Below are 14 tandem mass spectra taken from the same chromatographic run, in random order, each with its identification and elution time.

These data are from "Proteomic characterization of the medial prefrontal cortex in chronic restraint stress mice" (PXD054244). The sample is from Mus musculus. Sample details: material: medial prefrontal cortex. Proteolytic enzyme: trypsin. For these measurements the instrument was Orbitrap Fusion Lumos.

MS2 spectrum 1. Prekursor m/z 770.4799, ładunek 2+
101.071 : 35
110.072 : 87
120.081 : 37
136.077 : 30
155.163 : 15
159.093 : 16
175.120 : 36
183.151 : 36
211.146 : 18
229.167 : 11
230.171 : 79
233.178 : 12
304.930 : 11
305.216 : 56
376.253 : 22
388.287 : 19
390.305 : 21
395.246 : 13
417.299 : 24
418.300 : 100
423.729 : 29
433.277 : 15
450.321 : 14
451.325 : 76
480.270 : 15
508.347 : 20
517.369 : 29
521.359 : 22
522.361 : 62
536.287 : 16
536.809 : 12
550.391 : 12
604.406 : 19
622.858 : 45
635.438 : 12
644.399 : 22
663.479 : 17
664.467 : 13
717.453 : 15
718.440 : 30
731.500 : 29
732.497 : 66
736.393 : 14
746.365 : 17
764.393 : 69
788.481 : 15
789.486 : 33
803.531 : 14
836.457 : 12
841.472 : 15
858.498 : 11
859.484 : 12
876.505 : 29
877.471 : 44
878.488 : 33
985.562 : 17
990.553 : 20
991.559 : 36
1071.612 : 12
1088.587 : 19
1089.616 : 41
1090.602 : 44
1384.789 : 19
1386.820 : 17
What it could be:
- (tmtpro)-AC(cam)VELLVK(tmtpro): 98%
Assigned peaks:
305.22: cleaved tag
376.25: b_1
451.33: y_1
536.29: b_2
550.39: y_2
663.48: y_3
764.39: b_4
877.47: b_5
990.55: b_6
1071.61: b_7-H2O
1089.62: b_7
tR = 42.8 min

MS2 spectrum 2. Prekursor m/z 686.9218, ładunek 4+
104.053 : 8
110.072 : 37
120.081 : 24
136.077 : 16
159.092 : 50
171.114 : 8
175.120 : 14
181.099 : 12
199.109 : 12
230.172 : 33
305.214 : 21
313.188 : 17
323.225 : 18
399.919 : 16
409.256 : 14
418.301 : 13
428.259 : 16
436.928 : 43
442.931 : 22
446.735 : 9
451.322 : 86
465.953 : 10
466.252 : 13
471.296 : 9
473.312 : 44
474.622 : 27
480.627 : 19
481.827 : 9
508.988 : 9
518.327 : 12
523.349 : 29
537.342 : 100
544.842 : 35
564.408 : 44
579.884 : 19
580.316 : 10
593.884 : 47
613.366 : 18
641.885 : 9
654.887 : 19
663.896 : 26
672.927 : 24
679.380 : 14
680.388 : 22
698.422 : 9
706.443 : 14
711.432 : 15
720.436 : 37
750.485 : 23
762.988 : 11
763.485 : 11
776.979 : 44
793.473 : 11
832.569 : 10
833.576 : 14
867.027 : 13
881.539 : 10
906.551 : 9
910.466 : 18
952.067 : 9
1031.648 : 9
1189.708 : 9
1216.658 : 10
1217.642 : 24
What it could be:
- (tmtpro)-VK(tmtpro)HDHTLIPTIMWLK(tmtpro): 99%
Assigned peaks:
104.05: Imm-M
110.07: Imm-H
159.09: Imm-W
305.21: cleaved tag
442.93: b_6 3+
451.32: y_1
480.63: b_7 3+
518.33: b_8 3+
544.84: b_4 2+
564.41: y_2
613.37: b_5 2+
654.89: b_6-H2O 2+
663.90: b_6 2+
711.43: b_7-H2O 2+
720.44: b_7 2+
750.49: y_3
776.98: b_8 2+
867.03: b_10-H2O 2+
881.54: y_4
tR = 45.1 min

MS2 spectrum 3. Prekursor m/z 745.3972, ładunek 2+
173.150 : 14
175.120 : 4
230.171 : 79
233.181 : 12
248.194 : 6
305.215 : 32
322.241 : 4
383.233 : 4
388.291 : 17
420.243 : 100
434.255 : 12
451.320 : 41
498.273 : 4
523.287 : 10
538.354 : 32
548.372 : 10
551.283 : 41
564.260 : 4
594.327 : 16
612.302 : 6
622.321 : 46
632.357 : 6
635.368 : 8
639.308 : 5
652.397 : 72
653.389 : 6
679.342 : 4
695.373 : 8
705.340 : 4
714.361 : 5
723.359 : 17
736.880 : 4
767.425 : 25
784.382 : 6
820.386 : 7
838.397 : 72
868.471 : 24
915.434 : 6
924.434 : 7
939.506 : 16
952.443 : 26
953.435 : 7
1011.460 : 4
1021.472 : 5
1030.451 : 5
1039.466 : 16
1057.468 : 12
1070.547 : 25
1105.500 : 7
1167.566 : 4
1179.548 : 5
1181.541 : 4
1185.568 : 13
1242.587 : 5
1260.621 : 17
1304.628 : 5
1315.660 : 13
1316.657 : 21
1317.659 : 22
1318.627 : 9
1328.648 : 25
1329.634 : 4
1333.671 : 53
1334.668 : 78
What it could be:
- (tmtpro)-DMATDNSK(tmtpro): 99%
Assigned peaks:
305.22: cleaved tag
420.24: b_1
451.32: y_1
523.29: a_2
538.35: y_2
551.28: b_2
594.33: a_3
622.32: b_3
635.37: y_3-NH3
652.40: y_3
736.88: prec-NH3 2+
767.43: y_4
820.39: b_5-H2O
838.40: b_5
868.47: y_5
939.51: y_6
952.44: b_6
1039.47: b_7
1070.55: y_7
tR = 23.4 min

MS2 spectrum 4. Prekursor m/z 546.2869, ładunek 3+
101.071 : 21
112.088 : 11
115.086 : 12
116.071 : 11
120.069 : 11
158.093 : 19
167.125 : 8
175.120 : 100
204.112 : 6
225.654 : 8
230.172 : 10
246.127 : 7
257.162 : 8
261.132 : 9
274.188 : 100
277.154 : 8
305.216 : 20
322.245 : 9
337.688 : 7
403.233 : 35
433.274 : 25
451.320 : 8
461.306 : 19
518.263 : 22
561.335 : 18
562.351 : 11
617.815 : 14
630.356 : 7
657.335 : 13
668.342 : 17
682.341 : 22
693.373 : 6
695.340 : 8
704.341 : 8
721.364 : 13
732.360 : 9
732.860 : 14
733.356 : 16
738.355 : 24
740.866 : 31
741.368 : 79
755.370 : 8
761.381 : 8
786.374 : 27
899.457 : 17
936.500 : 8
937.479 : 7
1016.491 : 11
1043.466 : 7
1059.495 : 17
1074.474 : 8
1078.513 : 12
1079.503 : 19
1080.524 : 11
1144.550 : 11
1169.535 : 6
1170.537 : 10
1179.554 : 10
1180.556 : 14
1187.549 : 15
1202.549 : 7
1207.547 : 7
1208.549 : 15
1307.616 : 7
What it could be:
- (tmtpro)-QQC(cam)IERDEVR: 99%
Assigned peaks:
101.07: Imm-Q
112.09: Imm-R-NH3
158.09: y_1-NH3
175.12: y_1
257.16: y_2-NH3
274.19: y_2
305.22: cleaved tag
337.69: y_5 2+
403.23: y_3
433.27: b_1
518.26: y_4
561.34: b_2
617.82: b_7 2+
657.34: y_5-NH3
682.34: b_8 2+
693.37: a_3
704.34: b_3-NH3
721.36: b_3
786.37: y_6-NH3
899.46: y_7-NH3
1059.50: y_8-NH3
1187.55: y_9-NH3
tR = 20.7 min

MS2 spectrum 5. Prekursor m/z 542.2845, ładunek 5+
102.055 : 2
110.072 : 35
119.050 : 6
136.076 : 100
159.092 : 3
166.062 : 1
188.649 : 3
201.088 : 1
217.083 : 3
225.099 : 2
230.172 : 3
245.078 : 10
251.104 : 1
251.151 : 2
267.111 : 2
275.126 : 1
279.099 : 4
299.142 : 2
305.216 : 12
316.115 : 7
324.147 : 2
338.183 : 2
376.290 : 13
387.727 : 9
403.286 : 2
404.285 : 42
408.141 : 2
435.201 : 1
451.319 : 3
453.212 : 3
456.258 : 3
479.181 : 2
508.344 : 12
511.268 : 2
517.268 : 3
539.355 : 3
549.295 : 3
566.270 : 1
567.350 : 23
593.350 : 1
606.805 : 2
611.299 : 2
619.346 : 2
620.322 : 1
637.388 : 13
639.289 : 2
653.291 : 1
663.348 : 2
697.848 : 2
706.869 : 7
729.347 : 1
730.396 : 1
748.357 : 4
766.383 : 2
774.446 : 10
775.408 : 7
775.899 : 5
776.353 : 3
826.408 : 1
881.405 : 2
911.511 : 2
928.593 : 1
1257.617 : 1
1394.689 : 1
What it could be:
- (tmtpro)-VYYDEAIHSIDWHHEGK(tmtpro): 99%
Assigned peaks:
102.06: Imm-E
110.07: Imm-H
136.08: Imm-Y
159.09: Imm-W
201.09: int. EA
217.08: int. DE-CO
225.10: int. HS
245.08: int. DE
251.10: int. YD-CO
251.15: int. IH
267.11: int. HE
275.13: int. HH
279.10: int. YD
305.22: cleaved tag
316.12: int. DEA
324.15: int. WH
338.18: int. IHS
376.29: a_1
387.73: y_4 2+
404.29: b_1
408.14: int. YDE
451.32: y_1
453.21: int. HSID
456.26: y_5 2+
479.18: int. YDEA
508.34: y_2
517.27: y_10 3+
539.36: a_2
549.30: y_6 2+
567.35: b_2
606.81: y_7 2+
637.39: y_3
663.35: y_8 2+
706.87: y_9 2+
774.45: y_4
775.41: y_10 2+
911.51: y_5
tR = 38.8 min

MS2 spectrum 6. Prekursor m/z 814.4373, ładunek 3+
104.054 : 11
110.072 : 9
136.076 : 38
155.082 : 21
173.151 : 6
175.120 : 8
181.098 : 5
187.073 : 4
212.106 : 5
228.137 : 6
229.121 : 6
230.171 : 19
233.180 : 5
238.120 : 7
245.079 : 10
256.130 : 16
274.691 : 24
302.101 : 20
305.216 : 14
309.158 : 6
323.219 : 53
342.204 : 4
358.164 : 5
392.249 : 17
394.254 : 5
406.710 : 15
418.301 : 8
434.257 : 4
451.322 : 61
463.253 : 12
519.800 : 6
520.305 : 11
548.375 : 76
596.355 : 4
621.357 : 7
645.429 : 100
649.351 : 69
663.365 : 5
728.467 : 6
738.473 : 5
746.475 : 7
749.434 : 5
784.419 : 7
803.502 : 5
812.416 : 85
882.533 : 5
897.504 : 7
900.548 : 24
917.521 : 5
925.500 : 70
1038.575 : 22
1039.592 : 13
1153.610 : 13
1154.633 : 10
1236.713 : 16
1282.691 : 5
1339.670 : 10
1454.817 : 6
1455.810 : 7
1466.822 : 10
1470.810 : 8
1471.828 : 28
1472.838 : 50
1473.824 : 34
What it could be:
- (tmtpro)-SQEYLLDEGMAPGTPPK(tmtpro): 99%
Assigned peaks:
104.05: Imm-M
136.08: Imm-Y
155.08: int. PG
187.07: int. EG
229.12: int. LD
238.12: int. PGT-H2O
245.08: int. DE
256.13: int. PGT
274.69: y_2 2+
302.10: int. DEG
305.22: cleaved tag
323.22: y_3 2+
342.20: int. LLD
358.16: int. LDE
392.25: b_1
451.32: y_1
520.31: b_2
548.38: y_2
621.36: a_3
645.43: y_3
649.35: b_3
728.47: y_4-H2O
746.48: y_4
784.42: a_4
803.50: y_5
812.42: b_4
882.53: y_6-H2O
897.50: a_5
900.55: y_6
925.50: b_5
1038.58: b_6
1153.61: b_7
1339.67: b_9
tR = 41.1 min

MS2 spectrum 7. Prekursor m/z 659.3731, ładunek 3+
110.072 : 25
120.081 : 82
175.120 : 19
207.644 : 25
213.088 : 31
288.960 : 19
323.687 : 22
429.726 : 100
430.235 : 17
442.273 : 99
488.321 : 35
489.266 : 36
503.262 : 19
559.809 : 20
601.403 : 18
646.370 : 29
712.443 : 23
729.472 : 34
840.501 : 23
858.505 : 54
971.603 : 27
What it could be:
- (tmtpro)-HFGPDFLEQIVLTR: 99%
Assigned peaks:
110.07: Imm-H
120.08: Imm-F
175.12: y_1
213.09: int. PD
323.69: b_3 2+
429.73: b_5 2+
442.27: b_1
488.32: y_4
503.26: b_6 2+
559.81: b_7 2+
601.40: y_5
646.37: b_3
712.44: y_6-NH3
729.47: y_6
840.50: y_7-H2O
858.51: y_7
971.60: y_8
tR = 54.4 min

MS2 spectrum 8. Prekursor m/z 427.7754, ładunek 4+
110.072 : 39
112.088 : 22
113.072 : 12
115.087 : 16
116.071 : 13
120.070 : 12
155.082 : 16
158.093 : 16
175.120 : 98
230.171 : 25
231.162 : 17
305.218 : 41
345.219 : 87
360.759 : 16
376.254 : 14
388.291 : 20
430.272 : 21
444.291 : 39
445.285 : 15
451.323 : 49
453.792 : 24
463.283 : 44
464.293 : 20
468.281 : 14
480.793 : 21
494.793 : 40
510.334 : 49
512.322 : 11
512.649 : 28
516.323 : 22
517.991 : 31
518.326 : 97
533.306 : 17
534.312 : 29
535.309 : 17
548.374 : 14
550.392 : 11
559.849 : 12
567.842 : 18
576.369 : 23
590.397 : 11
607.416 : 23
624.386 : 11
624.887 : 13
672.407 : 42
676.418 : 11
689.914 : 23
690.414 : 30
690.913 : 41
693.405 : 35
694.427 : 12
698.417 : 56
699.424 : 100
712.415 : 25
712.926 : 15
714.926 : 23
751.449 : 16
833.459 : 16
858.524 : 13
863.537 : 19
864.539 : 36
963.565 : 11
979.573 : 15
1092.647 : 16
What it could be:
- (tmtpro)-RLDLGELK(tmtpro)R: 99%
Assigned peaks:
112.09: Imm-R-NH3
158.09: y_1-NH3
175.12: y_1
231.16: b_1 2+
305.22: cleaved tag
345.22: b_3 2+
360.76: y_3 2+
430.27: b_5 2+
445.29: y_5-NH3 2+
453.79: y_5 2+
494.79: b_6 2+
510.33: y_6 2+
567.84: y_7 2+
590.40: y_2-NH3
607.42: y_2
624.39: y_8 2+
624.89: y_8 2+ M+1
672.41: b_3-NH3
tR = 31.9 min

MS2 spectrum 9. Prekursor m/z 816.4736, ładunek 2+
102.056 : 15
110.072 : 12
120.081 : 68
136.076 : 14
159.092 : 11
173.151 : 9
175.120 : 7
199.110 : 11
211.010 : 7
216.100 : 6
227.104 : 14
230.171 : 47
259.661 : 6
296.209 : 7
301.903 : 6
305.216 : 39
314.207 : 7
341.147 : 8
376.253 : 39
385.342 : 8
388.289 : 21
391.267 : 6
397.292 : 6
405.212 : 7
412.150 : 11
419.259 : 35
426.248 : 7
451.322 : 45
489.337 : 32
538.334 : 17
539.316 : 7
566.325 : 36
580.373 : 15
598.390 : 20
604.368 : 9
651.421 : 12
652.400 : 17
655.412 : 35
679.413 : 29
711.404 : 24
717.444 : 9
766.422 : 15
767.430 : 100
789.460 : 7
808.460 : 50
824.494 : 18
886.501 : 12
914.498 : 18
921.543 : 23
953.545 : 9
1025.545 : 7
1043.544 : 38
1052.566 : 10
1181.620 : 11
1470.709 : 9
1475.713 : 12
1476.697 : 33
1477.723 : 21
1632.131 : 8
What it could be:
- (tmtpro)-NFIELMEK(tmtpro): 99%
Assigned peaks:
102.06: Imm-E
120.08: Imm-F
305.22: cleaved tag
391.27: a_1
419.26: b_1
451.32: y_1
538.33: a_2
566.33: b_2
580.37: y_2
651.42: a_3
679.41: b_3
711.40: y_3
808.46: b_4
824.49: y_4
921.54: b_5
953.55: y_5
1052.57: b_6
1181.62: b_7
tR = 51.7 min

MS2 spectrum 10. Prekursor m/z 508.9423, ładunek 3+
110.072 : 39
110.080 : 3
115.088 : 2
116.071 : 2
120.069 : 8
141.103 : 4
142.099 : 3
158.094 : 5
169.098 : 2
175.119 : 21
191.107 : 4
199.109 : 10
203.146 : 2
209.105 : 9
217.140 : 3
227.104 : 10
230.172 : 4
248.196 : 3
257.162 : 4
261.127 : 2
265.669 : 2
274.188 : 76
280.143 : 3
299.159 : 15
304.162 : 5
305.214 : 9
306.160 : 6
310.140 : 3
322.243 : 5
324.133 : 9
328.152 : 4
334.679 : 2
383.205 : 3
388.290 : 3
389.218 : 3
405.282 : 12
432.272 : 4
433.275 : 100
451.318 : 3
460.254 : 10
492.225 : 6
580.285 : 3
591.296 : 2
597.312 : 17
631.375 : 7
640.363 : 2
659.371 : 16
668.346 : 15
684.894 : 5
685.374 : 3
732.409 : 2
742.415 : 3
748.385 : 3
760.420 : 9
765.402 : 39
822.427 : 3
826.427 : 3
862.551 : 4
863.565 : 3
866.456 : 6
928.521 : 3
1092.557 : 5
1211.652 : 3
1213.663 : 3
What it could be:
- (tmtpro)-QPETPAHADVR: 99%
Assigned peaks:
110.07: Imm-H
141.10: int. PA-CO
158.09: y_1-NH3
169.10: int. PA
175.12: y_1
199.11: int. TP
209.11: int. AH
227.10: int. PE
257.16: y_2-NH3
274.19: y_2
280.14: int. AHA
299.16: y_5 2+
305.21: cleaved tag
306.16: int. PAH
310.14: int. PET-H2O
324.13: int. HAD
328.15: int. PET
334.68: y_6 2+
383.21: y_7 2+
389.22: y_3
405.28: a_1
433.28: b_1
460.25: y_4
492.23: int. PAHAD
580.29: y_5-NH3
597.31: y_5
631.38: a_3
659.37: b_3
668.35: y_6
742.42: b_4-H2O
748.39: y_7-NH3
760.42: b_4
765.40: y_7
866.46: y_8
928.52: b_6
1092.56: y_10
tR = 19.7 min

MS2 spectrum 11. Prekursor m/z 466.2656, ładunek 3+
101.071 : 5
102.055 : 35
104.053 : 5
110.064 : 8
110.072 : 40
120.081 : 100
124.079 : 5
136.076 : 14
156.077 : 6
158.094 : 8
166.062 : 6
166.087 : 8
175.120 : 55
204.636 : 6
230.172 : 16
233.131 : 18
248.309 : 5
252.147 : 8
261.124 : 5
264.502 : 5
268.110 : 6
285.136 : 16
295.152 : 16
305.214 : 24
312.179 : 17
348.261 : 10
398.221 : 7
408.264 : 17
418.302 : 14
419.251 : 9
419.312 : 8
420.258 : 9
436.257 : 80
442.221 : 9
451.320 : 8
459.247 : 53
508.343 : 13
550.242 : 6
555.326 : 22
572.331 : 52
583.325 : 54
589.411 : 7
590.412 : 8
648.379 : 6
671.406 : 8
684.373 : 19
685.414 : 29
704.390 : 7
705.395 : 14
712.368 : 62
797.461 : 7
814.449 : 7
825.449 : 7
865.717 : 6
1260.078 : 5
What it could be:
- (tmtpro)-MFEILFHR: 99%
Assigned peaks:
102.06: Imm-E
104.05: Imm-M
110.07: Imm-H
120.08: Imm-F
158.09: y_1-NH3
175.12: y_1
285.14: int. FH
295.15: y_2-NH3
305.21: cleaved tag
312.18: y_2
398.22: int. LFH
408.26: a_1
436.26: b_1
442.22: y_3-NH3
459.25: y_3
555.33: a_2
572.33: y_4
583.33: b_2
684.37: a_3
685.41: y_5
712.37: b_3
797.46: a_4
814.45: y_6
825.45: b_4
tR = 52.5 min

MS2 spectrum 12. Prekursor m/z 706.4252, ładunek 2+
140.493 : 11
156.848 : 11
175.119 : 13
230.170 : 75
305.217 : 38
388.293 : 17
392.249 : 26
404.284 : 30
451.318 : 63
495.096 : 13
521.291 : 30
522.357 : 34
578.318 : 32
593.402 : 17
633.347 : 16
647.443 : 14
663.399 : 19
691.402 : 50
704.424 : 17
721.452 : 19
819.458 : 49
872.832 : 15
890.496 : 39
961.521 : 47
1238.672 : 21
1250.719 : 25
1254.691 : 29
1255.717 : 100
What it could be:
- (tmtpro)-SEGIQAAK(tmtpro): 99%
Assigned peaks:
305.22: cleaved tag
392.25: b_1
451.32: y_1
521.29: b_2
522.36: y_2
578.32: b_3
593.40: y_3
663.40: a_4
691.40: b_4
704.42: y_4-NH3
721.45: y_4
819.46: b_5
890.50: b_6
961.52: b_7
tR = 24.8 min

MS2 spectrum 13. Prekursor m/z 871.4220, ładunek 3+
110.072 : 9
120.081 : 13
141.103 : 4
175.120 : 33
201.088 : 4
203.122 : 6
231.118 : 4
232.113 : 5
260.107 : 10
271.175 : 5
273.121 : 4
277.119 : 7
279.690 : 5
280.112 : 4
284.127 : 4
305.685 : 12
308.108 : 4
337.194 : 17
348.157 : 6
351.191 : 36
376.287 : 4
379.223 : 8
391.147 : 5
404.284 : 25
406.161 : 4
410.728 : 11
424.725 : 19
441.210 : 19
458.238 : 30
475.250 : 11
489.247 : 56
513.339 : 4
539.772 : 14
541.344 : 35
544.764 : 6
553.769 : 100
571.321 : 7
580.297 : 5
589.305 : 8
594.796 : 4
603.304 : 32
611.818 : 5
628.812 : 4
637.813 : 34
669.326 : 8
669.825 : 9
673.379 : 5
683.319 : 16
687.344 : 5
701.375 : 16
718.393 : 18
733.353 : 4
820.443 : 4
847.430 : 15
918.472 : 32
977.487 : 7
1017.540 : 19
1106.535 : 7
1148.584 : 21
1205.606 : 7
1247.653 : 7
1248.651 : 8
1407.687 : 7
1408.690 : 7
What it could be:
- (tmtpro)-VHC(cam)FEEVC(cam)VMVAEFIPADR: 90%
Assigned peaks:
110.07: Imm-H
120.08: Imm-F
175.12: y_1
201.09: int. AE
203.12: int. VM-CO
231.12: int. VM
232.11: int. VC(cam)-CO
260.11: int. VC(cam)
271.18: b_2 2+
273.12: y_2-NH3
277.12: int. FE
280.11: int. C(cam)F-CO
284.13: int. PAD
308.11: int. C(cam)F
348.16: int. AEF
351.19: b_3 2+
376.29: a_1
391.15: int. C(cam)VM
404.28: b_1
406.16: int. FEE
424.73: b_4 2+
441.21: y_4-NH3
458.24: y_4
489.25: b_5 2+
541.34: b_2
544.76: b_6-H2O 2+
553.77: b_6 2+
571.32: y_5
603.30: b_7 2+
673.38: a_3
683.32: b_8 2+
701.38: b_3
718.39: y_6
847.43: y_7
918.47: y_8
977.49: b_5
1017.54: y_9
1106.54: b_6
1148.58: y_10
1205.61: b_7
1247.65: y_11
1248.65: y_11 M+1
1407.69: y_12
1408.69: y_12 M+1
tR = 58.4 min

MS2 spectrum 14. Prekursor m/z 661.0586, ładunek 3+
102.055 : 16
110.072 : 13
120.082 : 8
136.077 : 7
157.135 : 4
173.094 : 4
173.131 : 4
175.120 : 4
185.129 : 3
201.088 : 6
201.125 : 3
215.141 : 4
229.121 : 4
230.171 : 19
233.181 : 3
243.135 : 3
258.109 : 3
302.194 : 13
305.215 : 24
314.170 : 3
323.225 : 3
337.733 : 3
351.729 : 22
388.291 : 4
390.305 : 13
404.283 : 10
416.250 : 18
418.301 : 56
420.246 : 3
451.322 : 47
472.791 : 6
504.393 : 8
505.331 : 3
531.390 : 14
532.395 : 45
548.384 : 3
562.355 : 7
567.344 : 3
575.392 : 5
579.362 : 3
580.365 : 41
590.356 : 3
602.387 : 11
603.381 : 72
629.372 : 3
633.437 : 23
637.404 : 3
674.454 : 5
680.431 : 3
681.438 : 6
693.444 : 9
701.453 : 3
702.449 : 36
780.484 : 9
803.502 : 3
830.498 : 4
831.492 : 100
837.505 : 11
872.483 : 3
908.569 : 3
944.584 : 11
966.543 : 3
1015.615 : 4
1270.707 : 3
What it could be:
- (tmtpro)-INAVELAEGSLEK(tmtpro): 99%
Assigned peaks:
102.06: Imm-E
157.14: int. LA-CO
173.09: int. AE-CO
173.13: int. SL-CO
185.13: int. LA
201.09: int. AE
201.13: int. SL
215.14: int. EL-CO
229.12: int. VE
243.14: int. EL
258.11: int. AEG
305.22: cleaved tag
314.17: int. ELA
390.31: a_1
418.30: b_1
451.32: y_1
562.36: y_2-H2O
575.39: a_3
580.37: y_2
603.38: b_3
674.45: a_4
693.44: y_3
702.45: b_4
780.48: y_4
803.50: a_5
831.49: b_5
837.51: y_5
944.58: b_6
966.54: y_6
1015.62: b_7
1270.71: b_10-H2O
tR = 49.4 min